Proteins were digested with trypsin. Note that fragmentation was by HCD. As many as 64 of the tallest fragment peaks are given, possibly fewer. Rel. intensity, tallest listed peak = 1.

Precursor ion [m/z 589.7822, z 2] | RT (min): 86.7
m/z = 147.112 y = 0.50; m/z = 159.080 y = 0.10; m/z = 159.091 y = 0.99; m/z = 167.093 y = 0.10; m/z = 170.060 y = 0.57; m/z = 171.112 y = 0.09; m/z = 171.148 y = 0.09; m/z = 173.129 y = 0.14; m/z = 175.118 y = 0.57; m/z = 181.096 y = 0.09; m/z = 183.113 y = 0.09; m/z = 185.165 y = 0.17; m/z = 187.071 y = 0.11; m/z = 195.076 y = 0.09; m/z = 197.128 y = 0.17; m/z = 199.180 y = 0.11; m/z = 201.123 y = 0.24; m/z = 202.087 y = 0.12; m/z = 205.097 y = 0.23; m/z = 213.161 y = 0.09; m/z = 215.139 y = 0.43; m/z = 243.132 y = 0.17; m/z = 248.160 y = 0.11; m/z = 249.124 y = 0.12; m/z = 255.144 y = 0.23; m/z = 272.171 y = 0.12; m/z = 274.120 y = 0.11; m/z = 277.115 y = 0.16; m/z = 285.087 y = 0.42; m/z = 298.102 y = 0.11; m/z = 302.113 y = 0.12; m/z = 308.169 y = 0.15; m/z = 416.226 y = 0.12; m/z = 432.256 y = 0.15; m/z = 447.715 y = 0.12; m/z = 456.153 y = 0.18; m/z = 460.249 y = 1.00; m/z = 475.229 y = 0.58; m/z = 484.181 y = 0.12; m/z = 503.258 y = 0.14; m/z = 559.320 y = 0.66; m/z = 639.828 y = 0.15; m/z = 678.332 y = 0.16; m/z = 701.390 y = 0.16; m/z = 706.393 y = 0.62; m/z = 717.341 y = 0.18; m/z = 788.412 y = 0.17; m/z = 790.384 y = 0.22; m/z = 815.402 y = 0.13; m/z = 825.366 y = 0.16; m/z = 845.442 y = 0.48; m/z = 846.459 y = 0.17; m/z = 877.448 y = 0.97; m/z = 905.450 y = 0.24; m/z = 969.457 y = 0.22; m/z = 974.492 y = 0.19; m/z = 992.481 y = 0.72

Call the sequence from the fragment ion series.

For the precursor at m/z 589.7822 in charge state 2+, the neutral mass is 1177.550 Da.

y ladder from the C-terminus, baseline water + proton = 19.018:
y1 175.118: +156.100 = R
y2 272.171: +97.053 = P
y4 460.249: +188.078 = possibly G + M, or S + T
y5 559.320: +99.071 = V
y6 706.393: +147.073 = F
y8 877.448: +171.055 = possibly G + N
y9 992.481: +115.033 = D
Going from the last y ion to the whole peptide (MH+): 186.08 = W

Sequence with mass gaps: WD<gap 171.055>FV<gap 188.078>PR.

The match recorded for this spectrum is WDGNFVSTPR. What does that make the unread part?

171.055 Da is GN, whose residues add up to 171.064.
188.078 Da is ST, whose residues add up to 188.080.
Whole peptide: calculated 1177.552 Da, measured 1177.550.

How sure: almost certain
Ions assigned: 460.249 = y4, 159.091 = imm W, 877.448 = y8, 992.481 = y9, 559.320 = y5, 706.393 = y6, 175.118 = y1, 255.144 = y2-NH3, 456.153 = b4-NH3, 302.113 = b2, 272.171 = y2, 274.120 = a2